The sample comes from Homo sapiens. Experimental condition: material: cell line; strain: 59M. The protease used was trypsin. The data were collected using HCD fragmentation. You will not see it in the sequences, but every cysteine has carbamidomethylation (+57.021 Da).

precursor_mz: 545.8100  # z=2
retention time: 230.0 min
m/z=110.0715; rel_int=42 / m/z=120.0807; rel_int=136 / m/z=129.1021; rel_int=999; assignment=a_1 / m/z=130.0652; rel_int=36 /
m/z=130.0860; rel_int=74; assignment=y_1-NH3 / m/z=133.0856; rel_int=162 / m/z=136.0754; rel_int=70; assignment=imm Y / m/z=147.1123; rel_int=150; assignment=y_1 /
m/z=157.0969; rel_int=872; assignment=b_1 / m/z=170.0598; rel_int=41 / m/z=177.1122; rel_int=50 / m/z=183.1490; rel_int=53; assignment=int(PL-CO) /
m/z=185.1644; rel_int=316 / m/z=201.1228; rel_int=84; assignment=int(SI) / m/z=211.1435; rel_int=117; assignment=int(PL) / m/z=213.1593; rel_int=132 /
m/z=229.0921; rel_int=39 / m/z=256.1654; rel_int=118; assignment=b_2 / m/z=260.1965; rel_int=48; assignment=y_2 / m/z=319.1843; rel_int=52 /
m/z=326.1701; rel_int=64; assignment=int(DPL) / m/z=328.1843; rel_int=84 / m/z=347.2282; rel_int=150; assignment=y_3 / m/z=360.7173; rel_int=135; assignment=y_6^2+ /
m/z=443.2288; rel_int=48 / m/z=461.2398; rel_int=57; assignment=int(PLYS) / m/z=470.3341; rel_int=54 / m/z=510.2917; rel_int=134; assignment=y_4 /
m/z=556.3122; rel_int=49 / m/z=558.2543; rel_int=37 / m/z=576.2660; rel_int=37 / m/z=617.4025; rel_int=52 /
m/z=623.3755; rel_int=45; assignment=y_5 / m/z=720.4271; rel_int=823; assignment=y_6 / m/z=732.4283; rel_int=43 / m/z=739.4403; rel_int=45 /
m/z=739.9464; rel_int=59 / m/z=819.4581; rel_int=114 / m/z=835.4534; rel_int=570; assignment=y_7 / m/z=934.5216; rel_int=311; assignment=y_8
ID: (carb)-LVDPLYSIK [0.99]
Intensity explained: 75%
Protein match: Glucosamine-6-phosphate deaminase 1 (GNPDA1, P46926)
Position in protein: 265-273
Organism: Homo sapiens
Observed mass: 1089.605 Da
Order not shown by the fragments: none